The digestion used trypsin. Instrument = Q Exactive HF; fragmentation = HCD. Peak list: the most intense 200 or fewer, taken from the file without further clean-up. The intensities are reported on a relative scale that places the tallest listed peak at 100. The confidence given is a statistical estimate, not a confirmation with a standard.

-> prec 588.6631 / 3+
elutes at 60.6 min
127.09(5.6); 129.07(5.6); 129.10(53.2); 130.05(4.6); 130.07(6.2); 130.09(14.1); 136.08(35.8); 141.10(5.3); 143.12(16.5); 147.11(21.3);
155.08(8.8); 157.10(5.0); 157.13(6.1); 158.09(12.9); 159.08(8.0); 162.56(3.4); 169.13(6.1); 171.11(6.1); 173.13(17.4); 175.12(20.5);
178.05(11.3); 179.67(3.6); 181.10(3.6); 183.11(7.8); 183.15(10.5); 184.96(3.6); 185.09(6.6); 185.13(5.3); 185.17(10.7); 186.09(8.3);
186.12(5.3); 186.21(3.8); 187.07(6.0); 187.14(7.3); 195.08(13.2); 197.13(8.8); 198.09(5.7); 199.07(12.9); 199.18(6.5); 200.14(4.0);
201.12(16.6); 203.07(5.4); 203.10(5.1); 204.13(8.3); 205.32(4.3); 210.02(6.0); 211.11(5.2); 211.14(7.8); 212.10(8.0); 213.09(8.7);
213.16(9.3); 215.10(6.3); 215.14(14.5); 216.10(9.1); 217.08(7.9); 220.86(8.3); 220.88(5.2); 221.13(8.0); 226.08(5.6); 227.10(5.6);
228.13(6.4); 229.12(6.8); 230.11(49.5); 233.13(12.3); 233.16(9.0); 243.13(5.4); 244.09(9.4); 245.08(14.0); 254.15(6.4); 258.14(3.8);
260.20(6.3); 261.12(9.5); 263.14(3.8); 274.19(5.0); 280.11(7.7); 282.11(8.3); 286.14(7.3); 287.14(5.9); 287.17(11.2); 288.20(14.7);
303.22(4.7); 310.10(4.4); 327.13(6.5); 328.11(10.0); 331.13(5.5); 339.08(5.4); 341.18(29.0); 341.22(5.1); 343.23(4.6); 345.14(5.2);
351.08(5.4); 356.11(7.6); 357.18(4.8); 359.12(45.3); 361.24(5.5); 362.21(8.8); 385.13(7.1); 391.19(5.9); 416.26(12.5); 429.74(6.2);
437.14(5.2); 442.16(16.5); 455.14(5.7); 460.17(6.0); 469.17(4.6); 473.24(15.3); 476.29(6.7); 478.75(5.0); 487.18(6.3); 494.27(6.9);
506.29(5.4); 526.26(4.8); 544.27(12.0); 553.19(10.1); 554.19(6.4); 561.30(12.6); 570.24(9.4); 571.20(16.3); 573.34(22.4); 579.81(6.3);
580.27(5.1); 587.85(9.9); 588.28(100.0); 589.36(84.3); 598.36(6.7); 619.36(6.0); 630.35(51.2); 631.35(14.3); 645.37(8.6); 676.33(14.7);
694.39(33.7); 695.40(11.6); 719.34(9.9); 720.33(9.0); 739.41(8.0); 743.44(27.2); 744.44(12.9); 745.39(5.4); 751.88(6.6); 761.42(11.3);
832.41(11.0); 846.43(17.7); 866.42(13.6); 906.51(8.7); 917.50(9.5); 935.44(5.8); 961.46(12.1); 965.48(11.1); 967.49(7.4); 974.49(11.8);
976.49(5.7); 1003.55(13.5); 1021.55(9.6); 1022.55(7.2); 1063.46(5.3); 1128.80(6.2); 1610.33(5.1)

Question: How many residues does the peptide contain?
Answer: Its length is 15 residues.

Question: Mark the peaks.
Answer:
ion	m/z
imm(Y)	136.08
y1-NH3	158.09
y1	175.12
y3-H2O 2+	186.12
PST internal	286.14
y5 2+	287.17
y2	288.20
a3	343.23
ENL internal	357.18
b7 2+	429.74
y4	476.29
y5	573.34
b5	598.36
y6	630.35
y7	743.44
y7 isotope	744.44
b6	761.42
y8	906.51
y9	1003.55
b8	1021.55
b8 isotope	1022.55

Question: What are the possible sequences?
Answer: LKENLYPYLGPSTLR
Certainty: firm
Runners-up: nothing close

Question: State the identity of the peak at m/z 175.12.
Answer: mz=175.12; ion=y1; description=the last residue (R), charge 1+

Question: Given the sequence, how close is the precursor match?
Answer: Calculation gives m/z 588.6612, hence an error of +3.2 ppm.

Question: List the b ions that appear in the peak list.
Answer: b5, b6, b7 and b8.

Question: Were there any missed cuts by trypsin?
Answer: Cleavage was missed after K2, for a total of 1.